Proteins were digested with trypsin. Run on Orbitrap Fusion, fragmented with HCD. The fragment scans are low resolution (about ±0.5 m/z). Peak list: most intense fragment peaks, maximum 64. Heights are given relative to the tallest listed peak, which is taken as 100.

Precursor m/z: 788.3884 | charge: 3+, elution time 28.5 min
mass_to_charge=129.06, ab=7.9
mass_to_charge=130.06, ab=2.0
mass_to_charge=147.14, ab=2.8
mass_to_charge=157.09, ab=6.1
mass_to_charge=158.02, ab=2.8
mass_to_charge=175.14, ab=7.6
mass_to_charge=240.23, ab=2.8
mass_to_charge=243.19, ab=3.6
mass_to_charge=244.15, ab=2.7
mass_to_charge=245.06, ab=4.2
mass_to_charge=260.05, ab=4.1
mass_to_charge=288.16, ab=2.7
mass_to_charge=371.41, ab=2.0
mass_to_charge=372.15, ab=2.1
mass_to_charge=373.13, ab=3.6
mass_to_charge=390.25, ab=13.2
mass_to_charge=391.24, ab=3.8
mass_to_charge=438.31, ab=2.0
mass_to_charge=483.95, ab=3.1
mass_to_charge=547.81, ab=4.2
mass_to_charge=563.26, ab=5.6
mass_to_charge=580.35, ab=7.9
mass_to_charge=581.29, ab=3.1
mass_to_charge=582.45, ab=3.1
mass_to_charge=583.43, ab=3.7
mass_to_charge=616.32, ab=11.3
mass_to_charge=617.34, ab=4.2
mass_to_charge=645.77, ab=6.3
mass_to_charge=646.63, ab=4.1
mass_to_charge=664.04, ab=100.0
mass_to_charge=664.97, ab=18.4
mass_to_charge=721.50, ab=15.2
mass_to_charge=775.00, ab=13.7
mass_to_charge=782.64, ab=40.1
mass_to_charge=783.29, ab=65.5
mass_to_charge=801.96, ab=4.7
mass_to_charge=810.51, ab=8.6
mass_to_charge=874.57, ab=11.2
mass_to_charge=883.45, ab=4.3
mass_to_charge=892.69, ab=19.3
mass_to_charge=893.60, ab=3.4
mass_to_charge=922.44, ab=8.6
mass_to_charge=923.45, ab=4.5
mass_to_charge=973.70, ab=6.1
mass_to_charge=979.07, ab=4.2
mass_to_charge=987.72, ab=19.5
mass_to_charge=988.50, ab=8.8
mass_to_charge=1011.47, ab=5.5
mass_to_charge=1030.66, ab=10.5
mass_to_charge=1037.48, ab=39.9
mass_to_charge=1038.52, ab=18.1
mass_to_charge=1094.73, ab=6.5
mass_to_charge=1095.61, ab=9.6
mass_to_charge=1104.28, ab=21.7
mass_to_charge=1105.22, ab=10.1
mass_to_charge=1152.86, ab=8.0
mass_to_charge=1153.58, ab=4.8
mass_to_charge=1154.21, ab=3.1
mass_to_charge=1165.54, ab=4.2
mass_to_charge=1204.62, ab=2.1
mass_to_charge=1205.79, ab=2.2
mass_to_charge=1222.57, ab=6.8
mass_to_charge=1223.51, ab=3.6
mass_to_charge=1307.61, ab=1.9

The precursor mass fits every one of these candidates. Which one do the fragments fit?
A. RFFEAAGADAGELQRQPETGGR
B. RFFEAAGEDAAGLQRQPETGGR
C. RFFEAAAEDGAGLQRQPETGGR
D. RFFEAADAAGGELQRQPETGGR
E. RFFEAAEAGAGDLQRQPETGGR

C fits best. Counting the matched b and y ions gives 16 for A, 18 for B, 21 for C, 17 for D and 18 for E.

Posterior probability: 99%
Fragment assignments:
| m/z | ion |
|---|---|
| 129.06 | a1 |
| 157.09 | y1-H2O |
| 175.14 | y1 |
| 390.25 | y4 |
| 391.24 | y4 iso1 |
| 547.81 | b10++ |
| 563.26 | b4-NH3 |
| 580.35 | b4 |
| 581.29 | b4 iso1 |
| 616.32 | y6 |
| 617.34 | y6 iso1 |
| 664.04 | y13++ |
| 721.50 | y14++ |
| 782.64 | precursor-H2O+++ |
| 810.51 | b15++ |
| 874.57 | b16++ |
| 892.69 | y18++ |
| 922.44 | b8 |
| 923.45 | b8 iso1 |
| 987.72 | b18++ |
| 1011.47 | y9-NH3 |
| 1030.66 | y20++ |
| 1037.48 | b9 |
| 1038.52 | b9 iso1 |
| 1104.28 | y21++ |
| 1165.54 | b11 |
| 1204.62 | b12-H2O |
| 1222.57 | b12 |
| 1223.51 | b12 iso1 |